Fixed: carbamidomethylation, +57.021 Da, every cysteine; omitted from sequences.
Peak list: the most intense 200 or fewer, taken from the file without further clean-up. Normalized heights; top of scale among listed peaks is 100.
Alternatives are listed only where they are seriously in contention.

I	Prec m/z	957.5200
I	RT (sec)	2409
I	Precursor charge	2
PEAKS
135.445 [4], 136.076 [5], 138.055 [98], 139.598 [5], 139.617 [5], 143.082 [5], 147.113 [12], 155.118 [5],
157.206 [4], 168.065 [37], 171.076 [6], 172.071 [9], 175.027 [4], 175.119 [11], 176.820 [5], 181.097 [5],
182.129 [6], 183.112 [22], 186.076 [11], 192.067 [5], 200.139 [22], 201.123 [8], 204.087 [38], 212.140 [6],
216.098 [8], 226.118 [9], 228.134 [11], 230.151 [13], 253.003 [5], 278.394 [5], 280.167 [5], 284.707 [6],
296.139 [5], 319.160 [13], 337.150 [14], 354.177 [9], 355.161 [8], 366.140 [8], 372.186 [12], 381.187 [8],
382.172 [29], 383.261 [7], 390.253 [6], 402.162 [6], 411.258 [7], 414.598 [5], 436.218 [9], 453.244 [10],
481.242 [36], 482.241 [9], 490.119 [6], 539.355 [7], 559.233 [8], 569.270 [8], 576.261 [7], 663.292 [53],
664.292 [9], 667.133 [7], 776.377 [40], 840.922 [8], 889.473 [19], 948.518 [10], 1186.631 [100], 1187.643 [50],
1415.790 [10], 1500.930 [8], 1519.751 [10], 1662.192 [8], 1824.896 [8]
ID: QVGNVTKPTVIISQEGDK as its M+1 isotope - 90%
Modified residues: none; Protein's organism: Homo sapiens; Neutral mass: 1913.025 Da (M+1 peak); Stretches of unproven order: Q1-V2, G3-V5, T6-K7, P8-V10, Q14-E15, G16-D17
Fragment matches:
| m/z | ion |
|---|---|
| 147.113 | y1 +K |
| 319.160 | y3 +GD |
| 576.261 | y5 +QE |
| 663.292 | y6 +S |
| 776.377 | y7 +I |
| 889.473 | y8 +I |
| 1186.631 | y11 +PTV |
| 1415.790 | y13 +TK |
| 228.134 | b2 +QV |
| 559.233 | y5-NH3 |
| 381.187 | b4-H2O |
| 382.172 | b4-NH3 |
| 481.242 | b5-NH3 |
| 200.139 | a2 |
| 948.518 | precursor-NH3++ |
| 172.071 | internal GN |
| 183.112 | internal VT-H2O |
| 201.123 | internal VT |
| 212.140 | internal TK-H2O |
| 216.098 | internal SQ |
| 230.151 | internal TK |
| 372.186 | internal GNVT |
| 402.162 | internal SQEG |
| 411.258 | internal PTVI |
| 482.241 | b5-NH3 isotope |
| 664.292 | y6 isotope |
| 1187.643 | y11 isotope |

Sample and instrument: Source species: Homo sapiens. Conditions of this sample: material: lymph node metastasis tissue; clinical group: metastatic melanoma; extract: tryptic peptides, SCX fractionated; method: nano-LC C18, Q Exactive top10 DDA; fraction: SCX fraction 100 mM KCl. The protease used was trypsin. Ions fragmented via HCD.